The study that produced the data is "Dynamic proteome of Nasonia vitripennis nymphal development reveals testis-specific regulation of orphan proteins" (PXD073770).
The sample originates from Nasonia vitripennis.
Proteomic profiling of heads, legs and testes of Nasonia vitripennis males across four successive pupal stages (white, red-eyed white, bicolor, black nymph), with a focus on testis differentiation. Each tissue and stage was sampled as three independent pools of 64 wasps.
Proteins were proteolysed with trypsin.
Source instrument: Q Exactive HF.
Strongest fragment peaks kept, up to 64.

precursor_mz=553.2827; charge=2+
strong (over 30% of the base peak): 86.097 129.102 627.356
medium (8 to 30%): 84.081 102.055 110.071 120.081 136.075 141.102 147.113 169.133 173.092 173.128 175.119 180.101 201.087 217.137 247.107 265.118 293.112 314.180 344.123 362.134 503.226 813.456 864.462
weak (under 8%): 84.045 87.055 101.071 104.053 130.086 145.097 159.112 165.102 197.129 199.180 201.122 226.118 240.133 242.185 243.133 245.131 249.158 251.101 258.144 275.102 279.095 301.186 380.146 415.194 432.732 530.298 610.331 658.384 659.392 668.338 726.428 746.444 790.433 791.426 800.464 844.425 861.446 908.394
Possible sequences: {"EYSVPQNIR": "probable, 90%"}
Calculated mass: 1104.5564 Da | Precursor mass error: -5.0 ppm | Bond coverage: 5 of 8 | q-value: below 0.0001 | From protein: Uncharacterized protein (A0A7M7TCF4) | Protein positions: 267-275 | Species: Nasonia vitripennis | Neutral mass: 1104.551 Da | Order not shown by the fragments: E1-Y2, Q6-I8
Explained peaks:
y_5: 627.356
imm(L/I): 86.097
a_2: 265.118
y_7: 813.456
imm(Y): 136.075
b_3-H2O: 362.134
y_5(2+): 314.180
y_1: 175.119
a_1: 102.055
int. VP-CO: 169.133
b_2: 293.112
int. VP: 197.129
b_2-H2O: 275.102
b_3: 380.146
y_6: 726.428
y_5-NH3: 610.331
imm(E-H2O): 84.045
imm(Q): 101.071
int. PQ: 226.118
y_4: 530.298
imm(N): 87.055
int. YS: 251.101